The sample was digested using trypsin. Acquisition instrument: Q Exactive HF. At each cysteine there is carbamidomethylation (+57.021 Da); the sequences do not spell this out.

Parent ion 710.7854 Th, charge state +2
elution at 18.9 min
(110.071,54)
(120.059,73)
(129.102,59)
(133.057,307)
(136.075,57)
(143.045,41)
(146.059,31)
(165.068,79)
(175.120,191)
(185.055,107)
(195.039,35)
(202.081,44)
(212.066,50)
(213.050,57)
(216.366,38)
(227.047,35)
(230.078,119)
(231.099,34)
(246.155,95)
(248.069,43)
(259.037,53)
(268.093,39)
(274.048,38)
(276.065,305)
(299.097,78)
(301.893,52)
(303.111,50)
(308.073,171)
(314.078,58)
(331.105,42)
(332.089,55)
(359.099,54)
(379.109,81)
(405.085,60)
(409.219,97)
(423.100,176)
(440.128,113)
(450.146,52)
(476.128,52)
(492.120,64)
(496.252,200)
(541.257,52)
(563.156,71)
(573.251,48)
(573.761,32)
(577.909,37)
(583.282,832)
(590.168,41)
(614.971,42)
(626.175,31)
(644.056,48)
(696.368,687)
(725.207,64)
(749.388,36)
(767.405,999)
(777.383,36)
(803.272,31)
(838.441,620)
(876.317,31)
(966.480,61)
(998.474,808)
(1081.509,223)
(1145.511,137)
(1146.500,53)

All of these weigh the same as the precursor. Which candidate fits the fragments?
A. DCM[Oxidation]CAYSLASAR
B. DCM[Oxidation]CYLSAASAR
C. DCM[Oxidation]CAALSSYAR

Option C, DCM[Oxidation]CAALSSYAR.

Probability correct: 99%
Ions assigned:
| m/z | ion |
|---|---|
| 767.41 | y7 |
| 583.28 | y5 |
| 998.47 | y9 |
| 696.37 | y6 |
| 838.44 | y8 |
| 276.07 | b2 |
| 1081.51 | y10-CH4SO |
| 496.25 | y4 |
| 175.12 | y1 |
| 423.10 | b3 |
| 308.07 | internal-CM[Oxidation] |
| 1145.51 | y10 |
| 409.22 | y3 |
| 246.16 | y2 |
| 379.11 | internal-M[Oxidation]CA |
| 725.21 | b6 |
| 405.09 | b3-H2O |
| 136.08 | Imm-Y |
| 359.10 | b3-CH4SO |
| 450.15 | internal-M[Oxidation]CAA |
| 303.11 | internal-CAA |
| 248.07 | a2 |
| 590.17 | b5-CH4SO |
| 749.39 | y7-H2O |